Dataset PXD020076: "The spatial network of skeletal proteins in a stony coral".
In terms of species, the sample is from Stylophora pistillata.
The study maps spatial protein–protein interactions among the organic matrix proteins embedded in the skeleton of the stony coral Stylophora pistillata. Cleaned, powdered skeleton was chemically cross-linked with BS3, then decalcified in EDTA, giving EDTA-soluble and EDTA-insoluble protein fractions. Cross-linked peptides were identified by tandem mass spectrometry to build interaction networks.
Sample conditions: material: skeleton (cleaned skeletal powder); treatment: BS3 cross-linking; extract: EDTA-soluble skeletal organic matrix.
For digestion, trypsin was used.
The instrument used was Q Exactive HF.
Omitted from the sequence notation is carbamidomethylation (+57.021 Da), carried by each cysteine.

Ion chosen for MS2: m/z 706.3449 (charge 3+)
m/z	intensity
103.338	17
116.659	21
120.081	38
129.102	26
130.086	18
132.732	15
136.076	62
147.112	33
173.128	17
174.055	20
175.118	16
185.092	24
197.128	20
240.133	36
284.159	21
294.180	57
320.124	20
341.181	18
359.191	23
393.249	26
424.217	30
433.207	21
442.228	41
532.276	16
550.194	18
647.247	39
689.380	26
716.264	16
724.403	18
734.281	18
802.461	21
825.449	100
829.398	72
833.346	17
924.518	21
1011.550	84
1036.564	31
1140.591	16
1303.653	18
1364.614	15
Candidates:
  GSLTTPPCYESVTW[Dioxidation]IVFK 0.90
Elemental formula: C97H145N21O30S
Assigned peaks: 147.112 = y1; 294.180 = y2; 393.249 = y3; 197.128 = y3^2; 724.403 = y5; 825.449 = y6; 924.518 = y7; 1011.550 = y8; 1140.591 = y9; 1303.653 = y10; 829.398 = y13^2; 359.191 = b4; 129.102 = y1-H2O; 130.086 = y1-NH3; 240.133 = b3-H2O; 341.181 = b4-H2O; 442.228 = b5-H2O; 320.124 = internal-TW[Dioxidation]; 433.207 = internal-TW[Dioxidation]I; 532.276 = internal-VTW[Dioxidation]I; 550.194 = internal-PCYE; 647.247 = internal-PPCYE; 734.281 = internal-PPCYES; 120.081 = Imm-F; 136.076 = Imm-Y